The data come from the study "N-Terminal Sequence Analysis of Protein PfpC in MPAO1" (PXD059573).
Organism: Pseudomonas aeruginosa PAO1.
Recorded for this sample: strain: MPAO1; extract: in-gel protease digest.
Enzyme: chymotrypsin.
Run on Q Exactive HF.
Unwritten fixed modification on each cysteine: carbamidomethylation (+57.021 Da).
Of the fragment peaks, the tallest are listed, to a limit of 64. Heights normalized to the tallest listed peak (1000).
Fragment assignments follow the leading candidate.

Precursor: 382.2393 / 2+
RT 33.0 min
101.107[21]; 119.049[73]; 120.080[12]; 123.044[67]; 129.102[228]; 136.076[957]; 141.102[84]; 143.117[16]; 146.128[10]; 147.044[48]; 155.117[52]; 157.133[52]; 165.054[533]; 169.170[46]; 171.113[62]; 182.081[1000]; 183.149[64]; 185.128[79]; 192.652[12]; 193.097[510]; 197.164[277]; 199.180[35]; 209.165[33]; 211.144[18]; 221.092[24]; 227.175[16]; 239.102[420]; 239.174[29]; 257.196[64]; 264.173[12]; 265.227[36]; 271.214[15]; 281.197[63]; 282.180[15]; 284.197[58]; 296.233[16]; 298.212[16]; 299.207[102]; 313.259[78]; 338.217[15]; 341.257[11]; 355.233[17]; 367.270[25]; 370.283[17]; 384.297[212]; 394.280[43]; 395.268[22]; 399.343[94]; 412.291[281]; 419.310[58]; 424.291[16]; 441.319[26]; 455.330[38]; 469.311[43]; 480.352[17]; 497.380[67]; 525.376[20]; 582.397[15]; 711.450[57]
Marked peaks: 182.081 y1; 239.102 y2; 299.207 b3; 412.291 b4; 525.376 b5; 582.397 b6; 221.092 y2-H2O; 211.144 b2-NH3; 281.197 b3-H2O; 282.180 b3-NH3; 394.280 b4-H2O; 395.268 b4-NH3; 101.107 a1; 271.214 a3; 384.297 a4; 497.380 a5; 143.117 int VA-CO; 157.133 int AI-CO; 171.113 int VA; 185.128 int AI; 199.180 int II-CO; 227.175 int II; 284.197 int VAI; 298.212 int AII; 355.233 int AIIG; 136.076 immonium Y
What it could be: {"KVAIIGY": "98%"}
Chemical formula: C37H62N8O9
Theoretical neutral mass: 762.4640 Da
Precursor mass error: +0.1 ppm
Cleavages seen: 4 of 6
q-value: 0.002
Protein: Ketol-acid reductoisomerase (NADP(+)) (ilvC, Q9HVA2)
Residues: 18-24
Species: Pseudomonas aeruginosa
Precursor neutral mass: 762.464 Da
Peptide ends: one end was not made by the enzyme
Stretches of unproven order: K1-A3